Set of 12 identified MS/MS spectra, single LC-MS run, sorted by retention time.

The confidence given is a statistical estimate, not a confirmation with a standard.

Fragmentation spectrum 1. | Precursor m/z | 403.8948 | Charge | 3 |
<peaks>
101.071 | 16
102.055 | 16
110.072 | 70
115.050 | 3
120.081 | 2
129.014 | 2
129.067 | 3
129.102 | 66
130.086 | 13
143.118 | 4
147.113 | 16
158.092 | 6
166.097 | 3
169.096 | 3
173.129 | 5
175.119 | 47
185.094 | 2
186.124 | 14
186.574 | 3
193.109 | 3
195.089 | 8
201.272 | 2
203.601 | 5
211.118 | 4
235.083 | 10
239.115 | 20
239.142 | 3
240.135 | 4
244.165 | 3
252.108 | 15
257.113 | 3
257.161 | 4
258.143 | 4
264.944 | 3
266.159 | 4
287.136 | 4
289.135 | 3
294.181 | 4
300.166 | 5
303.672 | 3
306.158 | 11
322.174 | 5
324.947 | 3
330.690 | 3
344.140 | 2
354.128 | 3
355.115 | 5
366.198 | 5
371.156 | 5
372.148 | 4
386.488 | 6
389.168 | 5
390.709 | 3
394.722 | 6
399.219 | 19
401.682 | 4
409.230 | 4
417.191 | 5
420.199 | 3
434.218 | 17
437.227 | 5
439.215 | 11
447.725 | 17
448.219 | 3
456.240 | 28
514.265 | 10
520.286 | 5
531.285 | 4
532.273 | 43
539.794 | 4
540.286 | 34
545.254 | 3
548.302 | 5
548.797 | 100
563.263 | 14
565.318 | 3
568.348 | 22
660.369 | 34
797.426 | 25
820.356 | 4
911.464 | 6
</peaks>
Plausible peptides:
1) IGKNHKEVER: 99%
Fragment matches:
y1	175.119
y4	532.273
y5	660.369
y5++	330.690
y6	797.426
y6++	399.219
y7	911.464
y7++	456.240
y8++	520.286
y9++	548.797
y9+++	366.198
y1-NH3	158.092
y2-NH3	287.136
y4-H2O	514.265
y5-NH3++	322.174
y7-NH3++	447.725
y9-H2O++	539.794
y9-NH3++	540.286
a2	143.118
internal GK	186.124
internal KE-H2O	240.135
internal NH	252.108
internal KE	258.143
internal HK	266.159
internal GKN	300.166
internal GKNH	437.227
Imm-E	102.055
Imm-H	110.072

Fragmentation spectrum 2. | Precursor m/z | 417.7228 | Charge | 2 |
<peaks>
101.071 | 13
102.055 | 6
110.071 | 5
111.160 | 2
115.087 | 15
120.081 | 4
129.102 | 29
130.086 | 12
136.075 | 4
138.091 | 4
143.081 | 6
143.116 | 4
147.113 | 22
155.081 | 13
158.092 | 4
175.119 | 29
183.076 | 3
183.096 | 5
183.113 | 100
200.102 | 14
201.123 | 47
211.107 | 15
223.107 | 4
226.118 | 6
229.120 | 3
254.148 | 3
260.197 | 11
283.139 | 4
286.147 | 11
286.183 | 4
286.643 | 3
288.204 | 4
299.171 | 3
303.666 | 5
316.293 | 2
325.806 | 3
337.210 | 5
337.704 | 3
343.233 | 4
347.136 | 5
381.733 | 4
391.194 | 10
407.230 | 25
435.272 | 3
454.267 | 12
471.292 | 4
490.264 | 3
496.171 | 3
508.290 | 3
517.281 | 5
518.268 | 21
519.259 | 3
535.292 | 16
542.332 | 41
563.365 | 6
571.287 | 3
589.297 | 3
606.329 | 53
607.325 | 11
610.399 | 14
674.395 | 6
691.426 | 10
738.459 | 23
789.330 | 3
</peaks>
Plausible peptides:
1) EVAQM[+15.9949]LK: 99%
Fragment matches:
y1	147.113
y2	260.197
y3	407.230
y4	535.292
y5	606.329
y5++	303.666
b2	229.120
y1-H2O	129.102
y1-NH3	130.086
y3-CH4SO	343.233
y4-CH4SO	471.292
y4-H2O	517.281
y4-NH3	518.268
y5-CH4SO	542.332
y5-NH3	589.297
b2-H2O	211.107
a1	102.055
a2	201.123
internal VAQ	299.171
internal AQM[+15.9949]	347.136
Imm-Q	101.071

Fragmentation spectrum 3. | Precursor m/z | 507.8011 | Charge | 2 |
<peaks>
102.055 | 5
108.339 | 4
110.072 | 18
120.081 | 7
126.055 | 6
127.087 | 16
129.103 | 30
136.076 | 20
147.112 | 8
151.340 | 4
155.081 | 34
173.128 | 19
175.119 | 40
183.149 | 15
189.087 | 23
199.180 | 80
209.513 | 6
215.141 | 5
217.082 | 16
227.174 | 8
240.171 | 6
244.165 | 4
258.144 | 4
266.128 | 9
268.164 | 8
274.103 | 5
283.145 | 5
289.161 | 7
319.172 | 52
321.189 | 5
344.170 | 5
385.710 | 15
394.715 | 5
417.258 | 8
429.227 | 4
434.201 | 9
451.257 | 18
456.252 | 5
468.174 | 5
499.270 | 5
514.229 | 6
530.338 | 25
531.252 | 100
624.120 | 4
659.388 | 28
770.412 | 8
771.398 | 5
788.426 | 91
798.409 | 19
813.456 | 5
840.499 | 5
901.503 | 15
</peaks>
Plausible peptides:
1) LIEELKNR: 99%
Fragment matches:
y1	175.119
y2	289.161
y3	417.258
y4	530.338
y5	659.388
y6	788.426
y6++	394.715
y7	901.503
y7++	451.257
b2	227.174
y5-H2O++	321.189
y6-H2O	770.412
y6-NH3	771.398
y6-H2O++	385.710
a2	199.180
Imm-E	102.055
Apparently also in the isolation window: SEGPLPDSGR/2 at m/z 507.75, with b2 217.082, b3 274.103, y3 319.172, y4 434.201, y5 531.252, y8 798.409

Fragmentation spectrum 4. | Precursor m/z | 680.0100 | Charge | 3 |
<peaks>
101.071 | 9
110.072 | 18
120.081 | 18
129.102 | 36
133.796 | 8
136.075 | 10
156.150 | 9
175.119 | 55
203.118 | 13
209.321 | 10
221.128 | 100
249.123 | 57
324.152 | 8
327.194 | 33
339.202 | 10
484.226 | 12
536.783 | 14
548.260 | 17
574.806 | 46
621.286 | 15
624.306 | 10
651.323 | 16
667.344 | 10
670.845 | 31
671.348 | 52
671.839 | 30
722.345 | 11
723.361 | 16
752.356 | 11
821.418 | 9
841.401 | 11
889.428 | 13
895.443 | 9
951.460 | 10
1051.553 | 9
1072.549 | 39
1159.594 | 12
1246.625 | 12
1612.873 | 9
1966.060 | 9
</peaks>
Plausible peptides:
1) TFVNGSSVSSPIQLHHGDR: 90%
Fragment matches:
y1	175.119
y4	484.226
y5	621.286
y9	1072.549
y9++	536.783
y10	1159.594
y11	1246.625
y17++	895.443
b2	249.123
a2	221.128
internal PIQ	339.202
Imm-Q	101.071
Imm-H	110.072
Imm-F	120.081

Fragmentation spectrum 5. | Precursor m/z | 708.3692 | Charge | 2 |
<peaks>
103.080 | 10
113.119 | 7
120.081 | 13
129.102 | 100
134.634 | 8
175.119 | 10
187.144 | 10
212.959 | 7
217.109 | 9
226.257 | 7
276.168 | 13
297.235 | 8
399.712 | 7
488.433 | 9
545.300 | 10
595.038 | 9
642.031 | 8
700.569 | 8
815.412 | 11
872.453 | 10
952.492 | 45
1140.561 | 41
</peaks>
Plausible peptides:
1) FKTSPYFPTTAR: 90%
Fragment matches:
y1	175.119
y5	545.300
y8	952.492
y10	1140.561
b2	276.168
Imm-F	120.081

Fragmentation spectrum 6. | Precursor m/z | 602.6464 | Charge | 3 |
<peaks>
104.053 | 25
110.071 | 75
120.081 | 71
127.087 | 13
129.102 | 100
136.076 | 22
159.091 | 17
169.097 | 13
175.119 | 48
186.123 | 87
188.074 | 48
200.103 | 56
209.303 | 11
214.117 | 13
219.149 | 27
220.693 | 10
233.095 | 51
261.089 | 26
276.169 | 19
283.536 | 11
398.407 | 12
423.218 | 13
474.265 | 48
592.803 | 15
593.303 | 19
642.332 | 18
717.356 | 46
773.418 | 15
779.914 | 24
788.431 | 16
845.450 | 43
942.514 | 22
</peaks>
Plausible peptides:
1) MEAQLFQLKNEPTTR: 90%
Fragment matches:
y1	175.119
y2	276.169
y4	474.265
y6	717.356
y7	845.450
y13++	773.418
b2	261.089
b10-H2O++	593.303
a2	233.095
Imm-M	104.053
Imm-F	120.081

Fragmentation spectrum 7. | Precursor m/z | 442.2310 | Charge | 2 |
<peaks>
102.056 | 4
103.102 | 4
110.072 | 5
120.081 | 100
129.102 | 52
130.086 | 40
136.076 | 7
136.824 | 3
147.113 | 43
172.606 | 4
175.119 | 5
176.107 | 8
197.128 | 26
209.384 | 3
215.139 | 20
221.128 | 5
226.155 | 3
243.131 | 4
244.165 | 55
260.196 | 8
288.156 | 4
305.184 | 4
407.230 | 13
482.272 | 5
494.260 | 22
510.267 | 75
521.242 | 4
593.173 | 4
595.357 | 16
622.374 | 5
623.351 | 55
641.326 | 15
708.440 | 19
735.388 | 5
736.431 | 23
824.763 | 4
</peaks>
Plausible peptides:
1) ELFSYPK: 99%
Fragment matches:
y1	147.113
y2	244.165
y3	407.230
y4	494.260
y5	641.326
b2	243.131
y1-H2O	129.102
y1-NH3	130.086
y2-H2O	226.155
a1	102.056
a2	215.139
Imm-F	120.081
Imm-Y	136.076

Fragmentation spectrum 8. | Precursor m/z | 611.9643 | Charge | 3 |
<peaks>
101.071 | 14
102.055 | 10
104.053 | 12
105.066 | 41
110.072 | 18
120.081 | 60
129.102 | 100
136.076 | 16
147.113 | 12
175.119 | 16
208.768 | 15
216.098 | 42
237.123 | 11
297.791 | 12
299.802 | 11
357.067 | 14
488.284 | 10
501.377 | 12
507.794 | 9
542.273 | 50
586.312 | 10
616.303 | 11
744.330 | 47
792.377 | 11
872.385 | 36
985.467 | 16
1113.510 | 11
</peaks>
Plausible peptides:
1) SQETFKQLQSDFYGR: 90%
Fragment matches:
y1	175.119
y4	542.273
y6	744.330
y7	872.385
y8	985.467
b2	216.098
Imm-Q	101.071
Imm-E	102.055
Imm-F	120.081
Imm-Y	136.076

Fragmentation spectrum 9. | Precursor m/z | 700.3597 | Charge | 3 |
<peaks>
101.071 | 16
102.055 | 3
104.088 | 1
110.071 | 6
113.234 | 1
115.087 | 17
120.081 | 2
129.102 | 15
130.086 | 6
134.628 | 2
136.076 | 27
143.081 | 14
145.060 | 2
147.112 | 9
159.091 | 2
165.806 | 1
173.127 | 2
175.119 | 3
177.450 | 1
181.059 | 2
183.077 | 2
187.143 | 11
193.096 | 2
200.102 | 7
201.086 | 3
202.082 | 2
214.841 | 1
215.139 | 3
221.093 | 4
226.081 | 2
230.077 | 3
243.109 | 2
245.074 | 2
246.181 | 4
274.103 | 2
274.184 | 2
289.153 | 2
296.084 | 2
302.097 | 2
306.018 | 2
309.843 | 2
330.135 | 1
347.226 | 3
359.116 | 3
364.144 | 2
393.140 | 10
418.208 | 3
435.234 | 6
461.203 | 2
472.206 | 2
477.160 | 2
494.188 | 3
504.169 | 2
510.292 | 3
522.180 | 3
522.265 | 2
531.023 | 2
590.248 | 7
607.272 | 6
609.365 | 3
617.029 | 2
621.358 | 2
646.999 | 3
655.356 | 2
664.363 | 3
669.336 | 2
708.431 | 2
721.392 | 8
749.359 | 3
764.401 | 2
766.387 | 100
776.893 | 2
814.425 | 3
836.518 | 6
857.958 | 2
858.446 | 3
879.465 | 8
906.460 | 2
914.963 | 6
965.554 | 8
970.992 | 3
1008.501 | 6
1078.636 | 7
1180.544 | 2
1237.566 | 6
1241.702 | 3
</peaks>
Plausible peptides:
1) AAQNSGEAEYIEKVVYTVK: 99%
Fragment matches:
y1	147.112
y2	246.181
y3	347.226
y4	510.292
y5	609.365
y6	708.431
y7	836.518
y8	965.554
y9	1078.636
y10	1241.702
y10++	621.358
y12++	721.392
y14++	814.425
y15++	857.958
y16++	914.963
b2	143.081
b5	472.206
y1-H2O	129.102
y1-NH3	130.086
y16-NH3++	906.460
a2	115.087
internal SGE	274.103
Imm-Q	101.071
Imm-E	102.055
Imm-Y	136.076

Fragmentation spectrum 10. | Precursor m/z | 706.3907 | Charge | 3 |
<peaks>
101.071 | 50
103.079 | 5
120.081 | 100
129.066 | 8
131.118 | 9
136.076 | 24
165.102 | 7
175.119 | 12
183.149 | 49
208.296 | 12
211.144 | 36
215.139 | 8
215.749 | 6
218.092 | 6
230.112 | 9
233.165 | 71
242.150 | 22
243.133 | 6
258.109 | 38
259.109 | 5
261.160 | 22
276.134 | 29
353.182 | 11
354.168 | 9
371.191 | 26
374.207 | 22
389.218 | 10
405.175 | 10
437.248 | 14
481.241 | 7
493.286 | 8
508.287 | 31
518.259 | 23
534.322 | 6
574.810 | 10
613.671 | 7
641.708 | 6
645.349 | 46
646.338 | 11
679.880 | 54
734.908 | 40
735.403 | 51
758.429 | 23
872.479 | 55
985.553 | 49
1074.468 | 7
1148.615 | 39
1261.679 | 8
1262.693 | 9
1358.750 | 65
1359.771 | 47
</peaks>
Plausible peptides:
1) LFQELQPLYLNLHAYVR: 99%
Fragment matches:
y1	175.119
y3	437.248
y4	508.287
y5	645.349
y6	758.429
y7	872.479
y8	985.553
y8++	493.286
y9	1148.615
y9++	574.810
y11	1358.750
y11++	679.880
b2	261.160
b3	389.218
b4	518.259
y12-NH3++	735.403
a2	233.165
internal PL-CO	183.149
internal PL	211.144
internal EL-CO	215.139
internal QE-CO	230.112
internal LQ	242.150
internal EL	243.133
internal QE	258.109
internal FQ	276.134
internal QEL-H2O	353.182
internal QEL	371.191
internal PLY	374.207
internal FQE	405.175
Imm-Q	101.071
Imm-F	120.081
Imm-Y	136.076

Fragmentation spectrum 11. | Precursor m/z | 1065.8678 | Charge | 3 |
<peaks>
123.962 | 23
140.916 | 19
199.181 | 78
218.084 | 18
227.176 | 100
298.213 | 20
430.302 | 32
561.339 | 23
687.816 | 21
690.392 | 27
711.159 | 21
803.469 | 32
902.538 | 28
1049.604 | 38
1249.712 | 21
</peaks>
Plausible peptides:
1) ILALDM[+15.9949]EHYSNAGASLDESLFVIEMGLLK: 90%
Fragment matches:
y4	430.302
y5	561.339
y6	690.392
y7	803.469
y8	902.538
y9	1049.604
y11	1249.712
b2	227.176
b3	298.213
b12++	687.816
a2	199.181

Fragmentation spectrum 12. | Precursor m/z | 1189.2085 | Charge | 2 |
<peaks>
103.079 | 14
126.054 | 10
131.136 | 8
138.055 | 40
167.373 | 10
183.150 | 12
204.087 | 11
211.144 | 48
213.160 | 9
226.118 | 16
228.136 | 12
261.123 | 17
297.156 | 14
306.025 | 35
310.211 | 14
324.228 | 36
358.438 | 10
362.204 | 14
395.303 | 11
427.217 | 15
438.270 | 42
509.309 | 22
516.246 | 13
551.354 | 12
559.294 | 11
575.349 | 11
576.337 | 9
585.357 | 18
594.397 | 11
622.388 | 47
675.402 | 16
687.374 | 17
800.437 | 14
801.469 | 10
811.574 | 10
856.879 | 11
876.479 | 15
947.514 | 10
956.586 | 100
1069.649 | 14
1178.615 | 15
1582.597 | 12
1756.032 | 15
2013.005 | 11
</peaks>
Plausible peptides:
1) LPLVQAPSLEFLIPALVLTSQK: 90%
Fragment matches:
y3	362.204
y5	576.337
y6	675.402
y9	956.586
y10	1069.649
y16	1756.032
b2	211.144
b3	324.228
b5	551.354
b6	622.388
a2	183.150
a6	594.397
internal QAP	297.156
internal PLV	310.211
internal PSLE	427.217
internal PLVQ	438.270
internal PLVQA	509.309
internal PSLEFL	687.374

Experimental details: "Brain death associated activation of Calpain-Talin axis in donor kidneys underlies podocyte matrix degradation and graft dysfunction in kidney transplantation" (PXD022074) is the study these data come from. The sample derives from Homo sapiens. Biopsies homogenised in RIPA with inhibitors; pools of five per outcome separated by SDS-PAGE, lanes cut into horizontal slices, in-gel reduction, alkylation and trypsin digestion; nano-UHPLC-MS/MS on Q Exactive HF, label-free. Sample conditions: run type: fraction series; material: kidney cortex biopsy, pooled; fraction: gel slice 05. Protein cleavage by trypsin. Instrument of acquisition: Q Exactive HF.